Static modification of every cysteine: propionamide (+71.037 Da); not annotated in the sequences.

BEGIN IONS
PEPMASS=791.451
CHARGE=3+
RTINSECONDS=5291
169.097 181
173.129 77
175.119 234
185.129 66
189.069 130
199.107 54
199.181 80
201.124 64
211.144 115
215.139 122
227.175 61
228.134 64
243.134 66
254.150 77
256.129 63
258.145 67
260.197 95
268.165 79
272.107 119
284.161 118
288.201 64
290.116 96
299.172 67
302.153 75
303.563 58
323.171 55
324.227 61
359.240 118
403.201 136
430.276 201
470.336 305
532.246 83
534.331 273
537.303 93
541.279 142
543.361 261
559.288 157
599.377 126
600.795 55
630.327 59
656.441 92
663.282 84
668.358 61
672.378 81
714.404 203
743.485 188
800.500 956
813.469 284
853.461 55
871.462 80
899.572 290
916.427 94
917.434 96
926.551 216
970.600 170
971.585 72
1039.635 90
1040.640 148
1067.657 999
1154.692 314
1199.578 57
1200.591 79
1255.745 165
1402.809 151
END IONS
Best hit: GMLTGVIAGAVFTSPAVGSILAAIR (firm)
Share of listed intensity explained: 67%
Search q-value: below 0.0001
Protein match: Triokinase/FMN cyclase (TKFC, Q58DK4)
Organism: Bos taurus
Precursor neutral mass: 2371.331 Da
Order not fixed by the main ion series: G1-M2, G5-V6, A8-A10
Fragment ions: 169.097 = int. PA, 173.129 = int. SI-CO, 175.119 = y_1, 185.129 = int. IA, 189.069 = b_2, 199.181 = int. IL-CO, 201.124 = int. SI, 215.139 = int. LT, 227.175 = int. IL, 228.134 = int. GAV, 256.129 = int. SPA, 258.145 = int. TGV, 268.165 = int. PAV, 288.201 = y_2, 299.172 = int. AGAV, 302.153 = b_3, 359.240 = y_3, 403.201 = b_4, 430.276 = y_4, 534.331 = y_11^2, 541.279 = b_6-H2O, 543.361 = y_5, 559.288 = b_6, 656.441 = y_6, 672.378 = b_7, 743.485 = y_7, 800.500 = y_8, 853.461 = b_10-H2O, 871.462 = b_10, 899.572 = y_9, 970.600 = y_10, 1067.657 = y_11, 1154.692 = y_12, 1255.745 = y_13, 1402.809 = y_14

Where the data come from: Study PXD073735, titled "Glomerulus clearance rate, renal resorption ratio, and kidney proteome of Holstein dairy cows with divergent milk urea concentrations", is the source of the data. Organism(s): Bos taurus. Conditions of this sample: strain: German Holstein; material: kidney cortex and medulla; medium: total mixed ration, 15% crude protein. The protease used was trypsin. The spectra were recorded on Q Exactive HF.